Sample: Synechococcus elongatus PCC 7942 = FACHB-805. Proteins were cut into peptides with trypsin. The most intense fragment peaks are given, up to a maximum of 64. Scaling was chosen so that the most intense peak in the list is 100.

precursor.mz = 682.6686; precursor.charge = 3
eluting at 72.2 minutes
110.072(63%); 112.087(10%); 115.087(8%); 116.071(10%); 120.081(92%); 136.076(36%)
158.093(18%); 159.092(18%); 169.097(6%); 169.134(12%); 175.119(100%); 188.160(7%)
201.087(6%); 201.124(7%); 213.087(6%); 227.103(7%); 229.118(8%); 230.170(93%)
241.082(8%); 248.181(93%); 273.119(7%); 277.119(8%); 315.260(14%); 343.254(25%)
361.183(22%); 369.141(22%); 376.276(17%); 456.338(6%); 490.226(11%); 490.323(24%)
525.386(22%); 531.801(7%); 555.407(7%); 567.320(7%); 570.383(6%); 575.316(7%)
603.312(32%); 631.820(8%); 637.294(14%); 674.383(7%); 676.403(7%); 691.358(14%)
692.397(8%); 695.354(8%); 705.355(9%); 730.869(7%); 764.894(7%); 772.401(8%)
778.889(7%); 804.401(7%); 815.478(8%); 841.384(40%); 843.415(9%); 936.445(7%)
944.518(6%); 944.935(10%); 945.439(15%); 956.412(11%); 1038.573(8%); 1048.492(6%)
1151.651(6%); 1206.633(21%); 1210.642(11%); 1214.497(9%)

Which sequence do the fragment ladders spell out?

The precursor ion (m/z 682.6686, charge 3+) has a neutral mass of 2044.984 Da.

y series, C-terminal end first, starting from the mass of water plus a proton (19.018):
y1 175.119: +156.101 = R
y ion 361.183: +186.064 = a gap that may be W, or A + D, or E + G (this step gives no order)
y ion 490.226: +129.043 = E
y ion 637.294: +147.068 = F
y ion 841.384: +204.090 = a gap that may be F + G (this step gives no order)
y ion 956.412: +115.028 = D
y ion 1214.497: +258.085 = possibly E + E
Delta mass, final y ion to intact peptide (MH+): 831.49 = a gap, not read here

b series (read from the N-terminus; start 1.007, a proton):
b1 343.254: +342.247 = L/I with the terminal +229.16
b2 490.323: +147.069 = F
b3 676.403: +186.080 = W

The complement of y 1214.497 lies 156.10 from b 676.403: R

What the steps support is [TMT6plex]-LFWR<gap 258.085>D<gap 204.090>FE<gap 186.064>R; they leave the rest open. Each L may be isoleucine.

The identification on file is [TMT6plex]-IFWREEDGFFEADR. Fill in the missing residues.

EE accounts for the 258.085 gap (calc. 258.085).
GF accounts for the 204.090 gap (calc. 204.090).
AD accounts for the 186.064 gap (calc. 186.064).
Its calculated mass is 2044.985 Da, and the precursor gives 2044.984.

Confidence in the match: 0.99
Assignments: 175.12 = y1 | 230.17 = whole tag | 120.08 = imm F | 841.38 = y7 | 603.31 = b7++ | 343.25 = b1 | 490.32 = b2 | 361.18 = y3 | 158.09 = y1-NH3 | 159.09 = imm W | 637.29 = y5 | 315.26 = a1 | 956.41 = y8 | 490.23 = y4 | 112.09 = imm R-NH3 | 705.36 = b9++ | 1214.50 = y10 | 843.42 = b11++ | 277.12 = int(FE) | 631.82 = b8++ | 815.48 = b4-NH3 | 676.40 = b3 | 778.89 = b10++ | 936.45 = b13++ | 273.12 = y2-NH3 | 201.09 = int(EA) | 944.52 = b5-NH3